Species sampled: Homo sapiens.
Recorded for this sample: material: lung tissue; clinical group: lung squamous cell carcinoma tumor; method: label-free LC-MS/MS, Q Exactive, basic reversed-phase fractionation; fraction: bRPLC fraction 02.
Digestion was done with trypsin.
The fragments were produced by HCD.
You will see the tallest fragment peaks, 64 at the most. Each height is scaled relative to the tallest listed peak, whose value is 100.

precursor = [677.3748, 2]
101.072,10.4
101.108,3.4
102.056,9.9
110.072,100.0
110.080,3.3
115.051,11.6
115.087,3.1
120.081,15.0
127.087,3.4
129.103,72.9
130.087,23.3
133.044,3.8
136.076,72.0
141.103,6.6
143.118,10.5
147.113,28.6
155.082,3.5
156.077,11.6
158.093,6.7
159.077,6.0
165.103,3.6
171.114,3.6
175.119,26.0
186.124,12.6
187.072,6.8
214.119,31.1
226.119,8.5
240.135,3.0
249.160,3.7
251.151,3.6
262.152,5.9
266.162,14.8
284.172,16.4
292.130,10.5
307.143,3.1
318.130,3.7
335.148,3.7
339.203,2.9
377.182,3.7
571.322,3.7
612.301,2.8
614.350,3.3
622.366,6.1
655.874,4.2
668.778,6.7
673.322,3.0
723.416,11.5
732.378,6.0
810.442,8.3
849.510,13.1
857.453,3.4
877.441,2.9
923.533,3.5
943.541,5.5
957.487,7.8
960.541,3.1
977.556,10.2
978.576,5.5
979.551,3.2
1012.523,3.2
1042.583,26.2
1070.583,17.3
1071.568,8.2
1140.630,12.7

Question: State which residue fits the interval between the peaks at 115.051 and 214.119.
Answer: That is a gap of 99.068, so it matches valine (V) (residue mass 99.068).

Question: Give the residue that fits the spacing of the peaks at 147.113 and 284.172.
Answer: Taking the difference yields 137.059, in agreement with histidine (H), residue mass 137.059.

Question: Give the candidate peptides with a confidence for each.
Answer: (carb)-AVYQARPQLHK 99%

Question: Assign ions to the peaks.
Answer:
101.072 → imm. Q
101.108 → imm. K
110.072 → imm. H
115.051 → b1
129.103 → y1-H2O
130.087 → y1-NH3
136.076 → imm. Y
147.113 → y1
186.124 → a2
214.119 → b2
226.119 → internal PQ
251.151 → internal LH
266.162 → y2-H2O
284.172 → y2
292.130 → internal YQ
339.203 → internal PQL
377.182 → b3
622.366 → y5
732.378 → b6
849.510 → y7
957.487 → b8
960.541 → y8-NH3
977.556 → y8
1042.583 → a9
1070.583 → b9
1140.630 → y9

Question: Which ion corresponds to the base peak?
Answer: That's imm. H at m/z 110.072, in other words the immonium ion of histidine.